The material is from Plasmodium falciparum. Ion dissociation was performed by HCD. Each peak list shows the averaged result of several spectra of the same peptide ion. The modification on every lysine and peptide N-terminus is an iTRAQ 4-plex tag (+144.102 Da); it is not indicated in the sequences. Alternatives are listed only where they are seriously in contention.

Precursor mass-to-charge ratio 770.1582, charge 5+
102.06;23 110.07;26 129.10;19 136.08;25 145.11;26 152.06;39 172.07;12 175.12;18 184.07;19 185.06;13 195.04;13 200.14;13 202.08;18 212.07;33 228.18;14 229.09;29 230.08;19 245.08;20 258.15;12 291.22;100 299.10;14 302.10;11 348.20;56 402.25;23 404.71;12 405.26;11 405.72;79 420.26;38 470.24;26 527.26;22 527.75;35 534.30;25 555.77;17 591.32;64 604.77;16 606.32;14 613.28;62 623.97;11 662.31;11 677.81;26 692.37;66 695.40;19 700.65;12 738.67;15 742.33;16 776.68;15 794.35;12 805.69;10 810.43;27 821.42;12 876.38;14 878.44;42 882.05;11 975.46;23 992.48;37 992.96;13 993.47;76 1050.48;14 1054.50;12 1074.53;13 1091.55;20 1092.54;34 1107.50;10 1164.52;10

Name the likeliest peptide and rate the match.
KYDDENGDEENKDDNNSNNIVNGETGNEK
Est. probability: 99%

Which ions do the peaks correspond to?
291.22 y1, 405.72 b4^2+, 692.37 y5, 591.32 y4, 613.28 b8^2+, 348.20 b3^2+, 878.44 y7, 420.26 y2, 992.48 y8, 229.09 internal NN, 810.43 b4, 677.81 b9^2+, 145.11 tag ion, 470.24 b5^2+, 136.08 imm Y, 534.30 y3, 402.25 y2-H2O, 102.06 imm E, 975.46 y8-NH3, 527.26 b6^2+, 1091.55 y9, 245.08 internal DE, 695.40 b3, 230.08 internal DN, 184.07 internal NS-H2O, 202.08 internal NS, 555.77 b7^2+, 742.33 b10^2+, 604.77 b8-NH3^2+, 738.67 b15^3+, 776.68 b16^3+, 1050.48 b14^2+, 1074.53 y9-NH3, 992.96 b13^2+, 700.65 b14^3+, 821.42 y6, 172.07 internal NG, 662.31 b13^3+, 302.10 internal GDE, 623.97 b12^3+, 1164.52 b16^2+, 1107.50 b15^2+, 805.69 b17^3+

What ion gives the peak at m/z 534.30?
m/z 534.30 represents y3, namely the last 3 residues (NEK), charge 1+.

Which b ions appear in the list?
b3, b4, b5, b6, b7, b8, b9, b10, b12, b13, b14, b15, b16 and b17.